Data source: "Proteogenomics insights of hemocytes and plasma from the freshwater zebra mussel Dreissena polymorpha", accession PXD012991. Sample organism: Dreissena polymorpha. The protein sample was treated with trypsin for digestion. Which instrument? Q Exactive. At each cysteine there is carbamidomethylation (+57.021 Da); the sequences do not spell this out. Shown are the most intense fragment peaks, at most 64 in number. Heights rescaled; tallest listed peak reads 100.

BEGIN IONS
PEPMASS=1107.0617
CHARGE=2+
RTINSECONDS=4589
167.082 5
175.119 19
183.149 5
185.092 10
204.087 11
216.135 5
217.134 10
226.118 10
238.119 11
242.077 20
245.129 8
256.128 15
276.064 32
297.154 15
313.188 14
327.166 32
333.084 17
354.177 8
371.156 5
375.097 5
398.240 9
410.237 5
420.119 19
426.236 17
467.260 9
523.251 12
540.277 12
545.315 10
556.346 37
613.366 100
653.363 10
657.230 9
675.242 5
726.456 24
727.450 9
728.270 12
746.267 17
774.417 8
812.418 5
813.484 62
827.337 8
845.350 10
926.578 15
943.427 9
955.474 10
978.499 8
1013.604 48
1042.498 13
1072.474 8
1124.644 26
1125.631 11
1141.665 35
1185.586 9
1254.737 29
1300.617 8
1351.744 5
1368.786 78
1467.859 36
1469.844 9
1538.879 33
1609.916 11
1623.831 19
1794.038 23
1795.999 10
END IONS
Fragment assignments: 613.366: y6 | 1368.786: y13 | 813.484: y8 | 1013.604: y10 | 556.346: y5 | 1467.859: y14 | 1141.665: y11 | 1538.879: y15 | 276.064: b2 | 327.166: internal PSAA | 1254.737: y12 | 1124.644: y11-NH3 | 726.456: y7 | 1794.038: y18 | 420.119: b4 | 746.267: b8 | 333.084: b3 | 426.236: internal PSAAV | 926.578: y9 | 297.154: internal PAQ | 256.128: internal PSA | 313.188: internal AQL | 540.277: internal PSAAVN | 728.270: b8-H2O | 1609.916: y16 | 238.119: internal PSA-H2O | 845.350: b9 | 185.092: internal SP | 226.118: internal GPA | 657.230: b7-H2O | 398.240: internal AVNI | 1072.474: b11 | 354.177: internal GPAQ | 827.337: b9-H2O | 675.242: b7 | 1351.744: y13-NH3 | 410.237: internal PAQL | 167.082: internal SP-H2O
Candidate sequences:
- DCGSPSAAVNIQSLSLGPAQLK [high]
Mods: only the fixed ones | Chemical formula: C93H157N27O33S | Matched intensity: 77% | Backbone bonds with an ion: 15 of 21 | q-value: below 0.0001 | Species: Dreissena polymorpha | Precursor neutral mass: 2212.109 Da